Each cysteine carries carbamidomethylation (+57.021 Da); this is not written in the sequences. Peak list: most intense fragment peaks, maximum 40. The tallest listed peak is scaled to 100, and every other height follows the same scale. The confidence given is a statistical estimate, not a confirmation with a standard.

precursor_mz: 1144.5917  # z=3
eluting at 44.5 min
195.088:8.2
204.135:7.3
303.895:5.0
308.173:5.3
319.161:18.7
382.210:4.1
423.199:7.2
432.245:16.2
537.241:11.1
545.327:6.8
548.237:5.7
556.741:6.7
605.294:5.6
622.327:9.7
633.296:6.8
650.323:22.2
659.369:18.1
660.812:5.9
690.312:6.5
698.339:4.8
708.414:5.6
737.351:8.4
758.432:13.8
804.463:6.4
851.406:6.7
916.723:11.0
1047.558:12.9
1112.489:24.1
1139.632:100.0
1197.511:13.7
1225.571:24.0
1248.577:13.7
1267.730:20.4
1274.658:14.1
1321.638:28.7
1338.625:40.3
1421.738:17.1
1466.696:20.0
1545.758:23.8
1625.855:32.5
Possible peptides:
1. GHLDNISNNM(ox)LIGAINIDNEKPNAVVNLLN(deam)GK (0.99)
Modified residues: oxidation on M10 and deamidation on N30
Chemical formula: C146H243N43O50S
Mass error: +0.5 ppm
Intensity explained: 80%
Bonds covered: 21 of 31
Marked peaks:
195.088:8.2 b2
204.135:7.3 y2
303.895:5.0 unassigned
308.173:5.3 b3
319.161:18.7 y3
382.210:4.1 PNAV internal
423.199:7.2 b4
432.245:16.2 y4
537.241:11.1 b5
545.327:6.8 y5
548.237:5.7 b10-NH3^2+
556.741:6.7 b10^2+
605.294:5.6 unassigned
622.327:9.7 a6
633.296:6.8 b6-NH3
650.323:22.2 b6
659.369:18.1 y6
660.812:5.9 b12-H2O^2+
690.312:6.5 unassigned
698.339:4.8 b13^2+
708.414:5.6 unassigned
737.351:8.4 b7
758.432:13.8 y7
804.463:6.4 unassigned
851.406:6.7 b8
916.723:11.0 unassigned
1047.558:12.9 y20^2+
1112.489:24.1 b10
1139.632:100.0 y11
1197.511:13.7 unassigned
1225.571:24.0 b11
1248.577:13.7 unassigned
1267.730:20.4 y12
1274.658:14.1 unassigned
1321.638:28.7 b12-NH3
1338.625:40.3 b12
1421.738:17.1 unassigned
1466.696:20.0 b14
1545.758:23.8 unassigned
1625.855:32.5 y15

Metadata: The sample was obtained from Polytomella sp. SAG 198.80. Digestion enzyme: trypsin. Mass spectrometer: Q Exactive HF.